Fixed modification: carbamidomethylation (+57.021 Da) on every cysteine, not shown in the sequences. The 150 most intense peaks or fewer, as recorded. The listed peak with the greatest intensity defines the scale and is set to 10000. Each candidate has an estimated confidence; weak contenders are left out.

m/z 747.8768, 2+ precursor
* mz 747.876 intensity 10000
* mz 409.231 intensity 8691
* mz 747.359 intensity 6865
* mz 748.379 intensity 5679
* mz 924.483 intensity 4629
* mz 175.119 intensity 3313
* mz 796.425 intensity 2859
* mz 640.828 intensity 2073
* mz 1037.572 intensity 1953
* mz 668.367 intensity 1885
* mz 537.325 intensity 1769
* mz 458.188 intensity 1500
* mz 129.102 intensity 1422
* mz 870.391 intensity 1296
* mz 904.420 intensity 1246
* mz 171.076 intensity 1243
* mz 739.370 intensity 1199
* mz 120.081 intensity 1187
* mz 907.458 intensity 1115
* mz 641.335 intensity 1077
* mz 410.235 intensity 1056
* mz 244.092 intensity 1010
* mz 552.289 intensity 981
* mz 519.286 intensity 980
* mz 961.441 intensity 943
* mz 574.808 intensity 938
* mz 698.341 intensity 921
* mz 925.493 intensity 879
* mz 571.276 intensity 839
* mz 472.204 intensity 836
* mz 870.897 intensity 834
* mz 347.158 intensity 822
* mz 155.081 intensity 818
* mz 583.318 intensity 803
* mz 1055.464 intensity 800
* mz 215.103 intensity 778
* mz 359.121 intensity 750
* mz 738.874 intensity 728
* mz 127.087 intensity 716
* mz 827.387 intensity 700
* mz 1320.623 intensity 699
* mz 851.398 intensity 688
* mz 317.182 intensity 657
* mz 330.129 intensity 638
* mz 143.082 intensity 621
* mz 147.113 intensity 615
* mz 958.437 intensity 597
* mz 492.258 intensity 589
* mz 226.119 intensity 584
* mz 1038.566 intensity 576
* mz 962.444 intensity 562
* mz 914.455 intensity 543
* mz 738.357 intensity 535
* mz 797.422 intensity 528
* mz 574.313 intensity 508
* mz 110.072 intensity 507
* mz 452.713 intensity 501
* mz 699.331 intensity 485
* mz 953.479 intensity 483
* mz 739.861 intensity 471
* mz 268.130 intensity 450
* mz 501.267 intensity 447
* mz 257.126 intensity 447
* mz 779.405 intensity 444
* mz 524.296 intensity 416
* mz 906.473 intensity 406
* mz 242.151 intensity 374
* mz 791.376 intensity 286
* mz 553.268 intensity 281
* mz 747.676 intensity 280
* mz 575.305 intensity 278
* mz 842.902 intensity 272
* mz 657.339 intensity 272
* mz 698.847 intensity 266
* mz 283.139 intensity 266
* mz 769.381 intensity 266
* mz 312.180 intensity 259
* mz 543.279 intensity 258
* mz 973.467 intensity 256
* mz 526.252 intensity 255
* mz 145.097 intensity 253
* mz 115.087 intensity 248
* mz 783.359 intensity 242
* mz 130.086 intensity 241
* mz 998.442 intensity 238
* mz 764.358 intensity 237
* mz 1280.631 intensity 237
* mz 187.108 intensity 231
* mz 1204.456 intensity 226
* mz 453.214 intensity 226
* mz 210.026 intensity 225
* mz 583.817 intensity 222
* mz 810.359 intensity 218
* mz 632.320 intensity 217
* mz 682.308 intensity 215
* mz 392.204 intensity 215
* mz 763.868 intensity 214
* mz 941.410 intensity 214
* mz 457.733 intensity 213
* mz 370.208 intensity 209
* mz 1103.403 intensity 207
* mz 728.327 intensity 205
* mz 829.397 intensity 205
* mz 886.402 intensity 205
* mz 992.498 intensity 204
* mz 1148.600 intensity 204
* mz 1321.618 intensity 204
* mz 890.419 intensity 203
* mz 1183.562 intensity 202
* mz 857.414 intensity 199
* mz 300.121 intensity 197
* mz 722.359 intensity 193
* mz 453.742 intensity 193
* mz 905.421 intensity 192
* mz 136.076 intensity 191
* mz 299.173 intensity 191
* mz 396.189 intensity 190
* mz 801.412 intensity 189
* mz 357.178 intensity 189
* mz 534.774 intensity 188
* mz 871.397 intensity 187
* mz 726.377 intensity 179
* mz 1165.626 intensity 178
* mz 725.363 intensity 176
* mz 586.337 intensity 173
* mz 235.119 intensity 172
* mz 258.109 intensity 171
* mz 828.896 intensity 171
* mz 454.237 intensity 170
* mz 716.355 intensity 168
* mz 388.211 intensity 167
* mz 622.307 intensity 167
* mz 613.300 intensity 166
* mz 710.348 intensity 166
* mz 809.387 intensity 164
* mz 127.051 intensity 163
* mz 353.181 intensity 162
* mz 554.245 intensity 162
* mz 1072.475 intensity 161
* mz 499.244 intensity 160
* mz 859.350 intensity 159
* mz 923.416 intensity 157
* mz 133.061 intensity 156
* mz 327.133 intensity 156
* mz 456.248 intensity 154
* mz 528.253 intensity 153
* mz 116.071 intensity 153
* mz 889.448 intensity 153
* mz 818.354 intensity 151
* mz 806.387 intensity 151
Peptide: VDDQLQQMKPHR, 99%
Modifications: none
Elemental formula: C62H103N21O20S
Precursor mass error: -1.2 ppm
Intensity explained: 63%
From protein: Laminin subunit alpha-5 (LAMA5, O15230)
Protein's organism: Homo sapiens
Precursor neutral mass: 1493.739 Da
Matched peaks:
- 747.876: parent(2+)
- 409.231: y3
- 748.379: parent(2+) isotope
- 924.483: y7
- 175.119: y1
- 796.425: y6
- 640.828: y10(2+)
- 1037.572: y8
- 668.367: y5
- 537.325: y4
- 458.188: b4
- 739.370: parent-17(2+)
- 907.458: y7-17
- 641.335: y10(2+) isotope
- 410.235: y3 isotope
- 244.092: internal-DQ
- 519.286: y8(2+)
- 574.808: y9-17(2+)
- 698.341: y11(2+)
- 925.493: y7 isotope
- 571.276: b5
- 472.204: internal-DDQL
- 583.318: y9(2+)
- 215.103: b2
- 359.121: internal-DDQ
- 738.874: parent-18(2+)
- 827.387: b7
- 1320.623: b11
- 330.129: b3
- 958.437: b8
- 797.422: y6 isotope
- 110.072: immonium H
- 699.331: b6
- 257.126: internal-QQ
- 779.405: y6-17
- 242.151: internal-QL
- 553.268: b5-18
- 575.305: y9-17(2+) isotope
- 698.847: y11(2+) isotope
- 312.180: y2
- 543.279: a5
- 187.108: a2
- 583.817: y9(2+) isotope
- 810.359: b7-17
- 632.320: y10-17(2+)
- 682.308: b6-17
- 392.204: y3-17
- 941.410: b8-17
- 370.208: internal-QLQ
- 1148.600: y9-17
- 1321.618: b11 isotope
- 1183.562: b10
- 357.178: internal-DQL
- 1165.626: y9
- 235.119: internal-PH
- 454.237: y7-17(2+)
- 809.387: b7-18
- 554.245: b5-17

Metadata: The biological source of the sample is Homo sapiens. Sample details: material: lung tissue; clinical group: adjacent non-malignant lung tissue; method: nanoLC-MS/MS, Q Exactive Plus, data-dependent, label-free. Fragmentation method: HCD.